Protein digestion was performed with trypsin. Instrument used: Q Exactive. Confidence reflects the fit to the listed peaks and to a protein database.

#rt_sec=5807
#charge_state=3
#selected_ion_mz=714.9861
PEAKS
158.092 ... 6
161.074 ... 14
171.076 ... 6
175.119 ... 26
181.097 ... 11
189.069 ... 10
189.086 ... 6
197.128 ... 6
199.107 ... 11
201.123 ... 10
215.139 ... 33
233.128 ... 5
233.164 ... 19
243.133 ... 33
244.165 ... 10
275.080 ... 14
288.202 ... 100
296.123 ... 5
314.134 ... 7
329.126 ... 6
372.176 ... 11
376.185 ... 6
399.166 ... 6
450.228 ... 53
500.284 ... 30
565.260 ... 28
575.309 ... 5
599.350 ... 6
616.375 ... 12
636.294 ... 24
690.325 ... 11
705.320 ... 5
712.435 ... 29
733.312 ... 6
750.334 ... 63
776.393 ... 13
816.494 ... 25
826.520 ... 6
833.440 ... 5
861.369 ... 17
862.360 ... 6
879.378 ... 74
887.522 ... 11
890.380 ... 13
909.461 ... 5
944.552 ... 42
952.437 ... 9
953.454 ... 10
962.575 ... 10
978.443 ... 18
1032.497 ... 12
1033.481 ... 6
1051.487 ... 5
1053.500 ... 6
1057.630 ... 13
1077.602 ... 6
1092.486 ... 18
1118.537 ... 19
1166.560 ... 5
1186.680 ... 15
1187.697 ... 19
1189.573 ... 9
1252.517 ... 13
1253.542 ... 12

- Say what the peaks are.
  158.092 y1-NH3+; 175.119 y1+; 233.164 a2+; 296.123 internal DPT-H2O; 314.134 internal DPT; 376.185 b3+; 450.228 y4+; 565.260 y5+; 636.294 y6+; 705.320 b6+; 733.312 y7-NH3+; 750.334 y7+; 861.369 y8-H2O+; 879.378 y8+; 978.443 y9+; 1092.486 y10+; 1252.517 y11+

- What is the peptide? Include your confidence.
    IFDPTMSVC(cam)NVENADSSTR (confidence 99%)

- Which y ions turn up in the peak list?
  y1, y4, y5, y6, y7, y8, y9, y10 and y11.

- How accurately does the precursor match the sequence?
  The calculated m/z equals 714.9859; accordingly, the error equals +0.3 ppm.